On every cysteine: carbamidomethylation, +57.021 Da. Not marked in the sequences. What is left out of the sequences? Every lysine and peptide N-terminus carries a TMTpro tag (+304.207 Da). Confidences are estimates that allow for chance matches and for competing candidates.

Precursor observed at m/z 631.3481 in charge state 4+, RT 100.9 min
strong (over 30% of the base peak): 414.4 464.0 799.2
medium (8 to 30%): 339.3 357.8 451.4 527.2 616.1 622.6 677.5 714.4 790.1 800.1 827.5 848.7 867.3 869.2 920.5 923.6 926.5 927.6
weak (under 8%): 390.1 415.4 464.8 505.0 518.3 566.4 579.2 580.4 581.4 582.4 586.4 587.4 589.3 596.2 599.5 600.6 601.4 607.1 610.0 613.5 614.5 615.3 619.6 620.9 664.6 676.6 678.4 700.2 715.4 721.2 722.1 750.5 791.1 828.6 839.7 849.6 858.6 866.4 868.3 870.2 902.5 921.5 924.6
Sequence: YM(+15.99)VLVPSQLYTETPEK (0.99)
Chemical formula: C103[13C]14H186N20[15N]4O34S; Monoisotopic mass: 2521.3635 Da; Error: -0.1 ppm; Share of listed intensity explained: 60%; Neutral mass: 2521.363 Da; Residues whose order the peaks leave open: Y1-M2, S7-T13
Fragment ions: 339.3 = y3²⁺; 357.8 = b3²⁺; 414.4 = b4²⁺; 451.4 = y1; 464.0 = b5²⁺; 580.4 = y2; 615.3 = b2; 677.5 = y3; 678.4 = y3 isotope; 714.4 = b3; 715.4 = b3 isotope; 750.5 = y10²⁺; 790.1 = y11-H2O²⁺; 799.2 = y11²⁺; 827.5 = b4; 828.6 = b4 isotope; 848.7 = y12²⁺; 923.6 = b13²⁺; 926.5 = b5; 927.6 = b5 isotope

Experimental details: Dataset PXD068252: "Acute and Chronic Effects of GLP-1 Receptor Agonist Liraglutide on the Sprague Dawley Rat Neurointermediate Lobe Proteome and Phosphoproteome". The sample material stems from Rattus norvegicus. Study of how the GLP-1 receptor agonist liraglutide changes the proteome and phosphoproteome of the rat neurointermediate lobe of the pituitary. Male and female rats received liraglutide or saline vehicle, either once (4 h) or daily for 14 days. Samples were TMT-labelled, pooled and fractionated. Sample details: material: neurointermediate lobe of pituitary; strain: Sprague Dawley; fraction: 10. The digesting enzyme was trypsin. Instrument: Orbitrap Fusion Lumos; fragmentation: CID. Fragment tolerance: 0.5 m/z.